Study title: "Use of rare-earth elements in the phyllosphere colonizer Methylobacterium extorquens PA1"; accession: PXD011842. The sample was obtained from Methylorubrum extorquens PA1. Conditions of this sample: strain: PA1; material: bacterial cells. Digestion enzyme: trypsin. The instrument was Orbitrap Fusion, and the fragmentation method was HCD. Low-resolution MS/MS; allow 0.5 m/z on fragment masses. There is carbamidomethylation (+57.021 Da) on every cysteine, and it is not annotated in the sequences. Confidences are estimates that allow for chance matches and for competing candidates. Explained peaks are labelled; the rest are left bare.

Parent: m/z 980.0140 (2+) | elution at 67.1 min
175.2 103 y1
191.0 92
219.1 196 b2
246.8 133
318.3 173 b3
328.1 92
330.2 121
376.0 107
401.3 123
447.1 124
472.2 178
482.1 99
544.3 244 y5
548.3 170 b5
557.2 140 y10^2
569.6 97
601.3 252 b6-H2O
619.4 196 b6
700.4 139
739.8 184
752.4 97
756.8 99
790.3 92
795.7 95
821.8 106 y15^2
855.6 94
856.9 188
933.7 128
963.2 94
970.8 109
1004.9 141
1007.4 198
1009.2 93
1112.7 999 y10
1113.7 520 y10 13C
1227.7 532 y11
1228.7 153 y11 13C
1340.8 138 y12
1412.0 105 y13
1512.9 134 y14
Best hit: AFVETALDPENLDAAVKR (99%)
Modified residues: none
Elemental formula: C86H139N23O29
Calculated mass: 1958.0109 Da
Mass error: +1.3 ppm
Matched intensity: 59%
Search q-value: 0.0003
Neutral mass: 1958.013 Da